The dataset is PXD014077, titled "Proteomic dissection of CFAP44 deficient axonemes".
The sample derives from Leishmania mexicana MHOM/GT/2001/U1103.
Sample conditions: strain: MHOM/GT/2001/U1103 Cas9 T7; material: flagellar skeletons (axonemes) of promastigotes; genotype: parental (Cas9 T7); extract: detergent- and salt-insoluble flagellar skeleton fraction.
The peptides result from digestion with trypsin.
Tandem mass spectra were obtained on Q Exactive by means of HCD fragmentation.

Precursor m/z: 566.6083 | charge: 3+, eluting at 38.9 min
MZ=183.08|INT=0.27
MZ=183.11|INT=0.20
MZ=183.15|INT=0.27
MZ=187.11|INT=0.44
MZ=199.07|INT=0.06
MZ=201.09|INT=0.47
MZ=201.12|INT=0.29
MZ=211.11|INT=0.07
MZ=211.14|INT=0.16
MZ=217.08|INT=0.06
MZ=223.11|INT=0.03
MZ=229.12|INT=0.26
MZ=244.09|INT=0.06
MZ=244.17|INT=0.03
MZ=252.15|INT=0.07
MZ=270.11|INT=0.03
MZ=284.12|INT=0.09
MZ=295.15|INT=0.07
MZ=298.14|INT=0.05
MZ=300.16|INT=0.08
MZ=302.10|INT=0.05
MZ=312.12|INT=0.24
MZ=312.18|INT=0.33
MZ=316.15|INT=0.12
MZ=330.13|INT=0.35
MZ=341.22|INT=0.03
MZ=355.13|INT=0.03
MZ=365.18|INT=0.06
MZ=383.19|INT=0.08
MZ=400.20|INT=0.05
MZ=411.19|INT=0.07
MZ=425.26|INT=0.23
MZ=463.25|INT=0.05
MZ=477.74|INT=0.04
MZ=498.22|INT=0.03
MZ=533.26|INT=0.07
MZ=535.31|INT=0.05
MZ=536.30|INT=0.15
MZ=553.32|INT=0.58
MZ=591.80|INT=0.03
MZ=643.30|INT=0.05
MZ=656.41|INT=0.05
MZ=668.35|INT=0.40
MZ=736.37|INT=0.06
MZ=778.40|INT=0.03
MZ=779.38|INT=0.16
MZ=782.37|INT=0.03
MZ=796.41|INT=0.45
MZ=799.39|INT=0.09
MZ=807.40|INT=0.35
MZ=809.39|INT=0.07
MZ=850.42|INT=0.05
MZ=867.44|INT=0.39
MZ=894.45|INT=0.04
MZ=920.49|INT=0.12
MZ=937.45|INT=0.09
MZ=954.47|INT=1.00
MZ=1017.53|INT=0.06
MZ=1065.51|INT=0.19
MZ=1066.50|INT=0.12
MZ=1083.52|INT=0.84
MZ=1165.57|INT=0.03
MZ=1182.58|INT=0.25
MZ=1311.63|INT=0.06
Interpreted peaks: {"183.08": "EA-H2O internal", "187.11": "b(2)", "199.07": "ES-H2O internal", "201.09": "EA internal", "201.12": "VE-CO internal", "211.11": "VE-H2O internal", "217.08": "ES internal", "229.12": "VE internal", "244.09": "QD internal", "295.15": "y(2)-NH3", "298.14": "b(3)-H2O", "300.16": "VEA internal", "312.12": "EAE-H2O internal", "312.18": "y(2)", "316.15": "b(3)", "330.13": "EAE internal", "425.26": "y(3)", "477.74": "y(8)(2+)", "498.22": "b(5)-H2O", "533.26": "y(9)-H2O(2+)", "535.31": "y(4)-H2O", "536.30": "y(4)-NH3", "553.32": "y(4)", "591.80": "y(10)(2+)", "668.35": "y(5)", "778.40": "y(6)-H2O", "779.38": "y(6)-NH3", "796.41": "y(6)", "850.42": "y(7)-NH3", "867.44": "y(7)", "937.45": "y(8)-NH3", "954.47": "y(8)", "1065.51": "y(9)-H2O", "1066.50": "y(9)-NH3", "1083.52": "y(9)", "1165.57": "y(10)-NH3", "1182.58": "y(10)", "1311.63": "y(11)"}
Match: SVEAEVESAQDQLHR
Posterior probability: 0.99
PTMs: none | Elemental formula: C69H112N22O28 | Calculated mass: 1696.8016 Da | Precursor mass error: +0.8 ppm | Matched intensity: 79% | Cleavages seen: 12 of 14 | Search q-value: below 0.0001 | Precursor neutral mass: 1696.803 Da | Order not fixed by the main ion series: S1-V2, H14-R15
Further peaks fit a co-eluting peptide: IPIAC[Carbamidomethyl]LNTTK, 2+, precursor 565.82. Ions: b(2) 211.14, y(4) 463.25, y(6) 736.37, y(7) 807.40, y(9) 1017.53